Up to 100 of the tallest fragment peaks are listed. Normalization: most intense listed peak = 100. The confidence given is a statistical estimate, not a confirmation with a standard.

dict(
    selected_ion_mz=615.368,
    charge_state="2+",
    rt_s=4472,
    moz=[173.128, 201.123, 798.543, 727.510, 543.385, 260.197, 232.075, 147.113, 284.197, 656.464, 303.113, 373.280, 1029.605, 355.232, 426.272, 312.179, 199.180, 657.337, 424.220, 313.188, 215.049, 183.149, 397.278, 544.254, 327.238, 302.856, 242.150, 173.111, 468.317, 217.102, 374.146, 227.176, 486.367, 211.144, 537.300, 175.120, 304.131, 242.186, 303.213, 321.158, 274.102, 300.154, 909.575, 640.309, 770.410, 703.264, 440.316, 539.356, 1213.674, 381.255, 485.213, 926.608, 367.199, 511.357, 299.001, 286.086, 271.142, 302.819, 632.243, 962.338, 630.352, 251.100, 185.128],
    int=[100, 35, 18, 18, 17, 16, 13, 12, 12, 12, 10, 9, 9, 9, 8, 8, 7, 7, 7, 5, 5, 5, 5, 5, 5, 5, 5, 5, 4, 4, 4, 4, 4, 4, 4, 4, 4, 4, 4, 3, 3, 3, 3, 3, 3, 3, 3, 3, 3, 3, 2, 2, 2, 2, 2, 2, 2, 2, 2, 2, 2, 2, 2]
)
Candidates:
- SLCQAALGLILK [firm, 99%]
Mods: none
Molecular formula: C55H100N14O15S
Calculated monoisotopic mass: 1228.7213 Da
Bonds covered: 10 of 11
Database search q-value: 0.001
Protein's organism: Homo sapiens
Observed mass: 1228.721 Da
Peptide ends: one end was not made by the enzyme
Residues the ladder does not order: S1-L2
Peak assignments:
y1 147.113
a2 173.128
internal-AL 185.128
internal-LI-28 199.180
b2 201.123
internal-LC 217.102
internal-LI 227.176
internal-CQ 232.075
internal-ALG 242.150
y2-18 242.186
y2 260.197
internal-QAA 271.142
internal-LGL 284.197
internal-CQA 303.113
b3 304.131
internal-AALG 313.188
internal-ALGL 355.232
y3 373.280
internal-CQAA 374.146
internal-LGLI 397.278
b5-18 485.213
y4 486.367
y5 543.385
y6 656.464
y7 727.510
y8 798.543
y9-17 909.575
y9 926.608
y10 1029.605

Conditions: The sample was obtained from Homo sapiens. Sample details: strain: A549; material: cells; extract: streptavidin pull-down of biotinylated proteins. The protein sample was treated with trypsin for digestion. The measurements used Q Exactive HF as the mass spectrometer and HCD for fragmentation.